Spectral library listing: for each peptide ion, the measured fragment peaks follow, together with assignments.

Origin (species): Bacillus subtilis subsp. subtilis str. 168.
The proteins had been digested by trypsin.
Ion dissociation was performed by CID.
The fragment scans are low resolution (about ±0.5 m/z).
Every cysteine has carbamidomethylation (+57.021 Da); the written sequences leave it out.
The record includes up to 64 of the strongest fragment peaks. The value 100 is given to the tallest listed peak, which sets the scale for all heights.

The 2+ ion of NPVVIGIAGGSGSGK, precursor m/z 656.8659
294.14 6 b3-17
311.12 22 b3
312.18 6
329.12 10
348.17 6 y4
393.27 11 b4-17
410.21 38 b4
425.18 10
435.28 7 y5
485.29 13
492.31 22 y6
493.32 7 y6 M+1
506.30 16 b5-17
510.23 8
523.18 48 b5
524.43 7
543.45 7
549.25 83 y7
550.23 15 y7 M+1
563.25 7 b6-17
580.42 24 b6
581.33 7 b6 M+1
588.46 5
596.26 5
600.05 13 y14^2
614.30 53
620.30 56 y8
621.44 17 y8 M+1
622.34 6
627.02 9
631.44 6
634.48 7
635.54 32
636.48 7
637.23 7
639.15 35
640.24 68
643.09 21
645.58 6
646.50 9
648.03 68 prec-18^2
648.90 12
676.39 12 b7-17
677.45 6 b7-17 M+1
682.04 23
693.52 28 b7
694.51 9 b7 M+1
733.40 29 y9
734.46 10 y9 M+1
747.48 8 b8-17
764.29 75
765.52 19
790.39 100 y10
791.40 27 y10 M+1
793.45 6 a9
799.31 14
821.49 16 b9
855.65 6
900.08 7
903.49 71 y11
904.46 34 y11 M+1
1002.62 40 y12
1003.66 19 y12 M+1
1109.68 7 b13
Estimated confidence: very strong, 99%

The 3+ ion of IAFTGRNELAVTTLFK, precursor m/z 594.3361
185.11 3 b2
215.09 2
314.29 2 b3-18
332.10 2
429.05 2
445.20 4
445.91 2
464.11 2
472.21 2
480.84 3
487.92 8
492.71 3
493.48 3
501.89 7 b9^2
514.54 2
523.36 2
527.24 3
528.58 4
530.47 3
533.13 9 y14^3
537.47 8 b10^2
551.27 3
555.35 4
566.45 2
569.03 2
570.45 2
572.59 7
573.53 4
576.30 8
577.32 5
579.86 2
582.81 3
585.19 4
585.86 3
609.38 10 y5
610.37 2 y5 M+1
637.54 2
655.01 2
675.08 17 y12^2
708.47 16 y6
709.55 4 y6 M+1
711.43 2
725.67 20 y13^2
735.54 2
775.75 7
776.61 3
779.48 16 y7
780.52 5 y7 M+1
783.42 3
784.90 2
789.90 5
790.61 7
799.17 100 y14^2
799.99 8
818.69 2
825.58 4
832.70 3
834.68 16 y15^2
874.59 5
889.57 4 b8
954.58 3
960.51 3
973.50 7
974.67 2
Estimated confidence: very strong, 99%

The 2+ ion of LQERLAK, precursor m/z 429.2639
129.06 7 y1-18
130.12 8 y1-17
131.14 4
147.06 15 y1
200.10 3 y2-18
208.03 5
208.89 3
218.15 8 y2
225.12 12 b2-17
242.11 23 b2
299.79 2
306.75 3
318.97 9
331.30 4 y3
333.31 2
339.01 3
340.99 83
342.19 8
347.58 4
354.61 6
355.35 4
356.62 4
364.00 28
364.84 9
365.70 3
371.13 11 b3
372.84 40 y6^2
378.26 4
402.89 10
407.90 6
411.91 67
412.88 3
414.48 6
420.48 47 prec-18^2
421.25 9
469.43 4
470.30 2
487.43 33 y4
488.43 19
515.30 2
527.39 10 b4
551.16 2
581.46 5
598.38 29 y5-18
599.46 10 y5-18 M+1
612.53 5
616.40 100 y5
617.41 35 y5 M+1
640.46 17 b5
641.41 7 b5 M+1
683.55 6
694.51 4 b6-17
709.48 3
711.43 90 b6
712.45 33 b6 M+1
726.51 4 y6-18
727.55 5
728.54 5
729.43 20
730.55 10
744.44 15 y6
745.56 5 y6 M+1
755.49 2
756.49 2
Estimated confidence: very strong, 98%